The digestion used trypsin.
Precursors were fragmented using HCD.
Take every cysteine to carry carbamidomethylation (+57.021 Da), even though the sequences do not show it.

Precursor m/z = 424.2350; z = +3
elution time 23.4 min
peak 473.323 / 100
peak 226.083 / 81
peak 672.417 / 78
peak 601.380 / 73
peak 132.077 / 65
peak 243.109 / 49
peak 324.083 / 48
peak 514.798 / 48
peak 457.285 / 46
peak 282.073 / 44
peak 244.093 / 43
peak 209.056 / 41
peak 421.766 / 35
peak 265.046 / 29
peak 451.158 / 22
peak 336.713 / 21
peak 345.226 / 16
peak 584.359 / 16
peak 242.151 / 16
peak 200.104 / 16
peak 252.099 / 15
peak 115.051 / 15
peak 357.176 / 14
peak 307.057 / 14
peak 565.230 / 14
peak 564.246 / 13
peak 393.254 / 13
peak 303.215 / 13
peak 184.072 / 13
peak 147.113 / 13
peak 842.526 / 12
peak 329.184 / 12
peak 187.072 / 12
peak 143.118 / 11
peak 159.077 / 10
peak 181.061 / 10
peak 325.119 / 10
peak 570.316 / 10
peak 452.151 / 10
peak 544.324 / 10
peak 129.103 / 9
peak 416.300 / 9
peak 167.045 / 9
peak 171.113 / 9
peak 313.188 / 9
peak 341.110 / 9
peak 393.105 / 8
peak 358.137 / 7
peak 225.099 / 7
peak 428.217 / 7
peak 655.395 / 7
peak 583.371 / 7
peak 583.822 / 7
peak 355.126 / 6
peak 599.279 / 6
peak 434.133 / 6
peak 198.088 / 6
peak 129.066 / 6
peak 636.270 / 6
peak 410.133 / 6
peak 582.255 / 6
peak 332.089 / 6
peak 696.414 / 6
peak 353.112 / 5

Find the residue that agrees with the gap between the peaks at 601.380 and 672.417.
For a gap of 71.037, the match is alanine (A), with residue mass 71.037.

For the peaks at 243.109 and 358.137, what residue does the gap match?
Gap: 115.028 | Match: aspartate (D) | Residue mass: 115.027

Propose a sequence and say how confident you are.
NQDAGLAQGLRK, probability 99%

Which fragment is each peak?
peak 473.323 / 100 y4+
peak 226.083 / 81 b2-NH3+
peak 672.417 / 78 y6+
peak 601.380 / 73 y5+
peak 132.077 / 65 unassigned
peak 243.109 / 49 b2+
peak 324.083 / 48 unassigned
peak 514.798 / 48 y10++
peak 457.285 / 46 y9++
peak 282.073 / 44 unassigned
peak 244.093 / 43 internal QD
peak 209.056 / 41 unassigned
peak 421.766 / 35 y8++
peak 265.046 / 29 unassigned
peak 451.158 / 22 unassigned
peak 336.713 / 21 y6++
peak 345.226 / 16 unassigned
peak 584.359 / 16 y5-NH3+
peak 242.151 / 16 internal AGL
peak 200.104 / 16 internal AQ
peak 252.099 / 15 unassigned
peak 115.051 / 15 unassigned
peak 357.176 / 14 internal DAGL
peak 307.057 / 14 unassigned
peak 565.230 / 14 unassigned
peak 564.246 / 13 unassigned
peak 393.254 / 13 y7++
peak 303.215 / 13 y2+
peak 184.072 / 13 unassigned
peak 147.113 / 13 y1+
peak 842.526 / 12 y8+
peak 329.184 / 12 unassigned
peak 187.072 / 12 internal DA
peak 143.118 / 11 internal GL-CO
peak 159.077 / 10 internal DA-CO
peak 181.061 / 10 unassigned
peak 325.119 / 10 unassigned
peak 570.316 / 10 y11-NH3++
peak 452.151 / 10 unassigned
peak 544.324 / 10 unassigned
peak 129.103 / 9 y1-H2O+
peak 416.300 / 9 y3+
peak 167.045 / 9 unassigned
peak 171.113 / 9 internal GL
peak 313.188 / 9 internal LAQ
peak 341.110 / 9 b3-NH3+
peak 393.105 / 8 unassigned
peak 358.137 / 7 b3+
peak 225.099 / 7 b2-H2O+
peak 428.217 / 7 unassigned
peak 655.395 / 7 y6-NH3+
peak 583.371 / 7 unassigned
peak 583.822 / 7 unassigned
peak 355.126 / 6 unassigned
peak 599.279 / 6 b6+
peak 434.133 / 6 unassigned
peak 198.088 / 6 unassigned
peak 129.066 / 6 internal AG
peak 636.270 / 6 unassigned
peak 410.133 / 6 unassigned
peak 582.255 / 6 b6-NH3+
peak 332.089 / 6 unassigned
peak 696.414 / 6 unassigned
peak 353.112 / 5 unassigned

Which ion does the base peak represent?
The peak at m/z 473.323 comes from y4+, that is, the last 4 residues (GLRK), charge 1+.

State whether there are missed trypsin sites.
The count is 1, after R11.

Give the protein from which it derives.
FK506-binding protein-like (FKBPL, Q9UIM3), residues 335 to 346.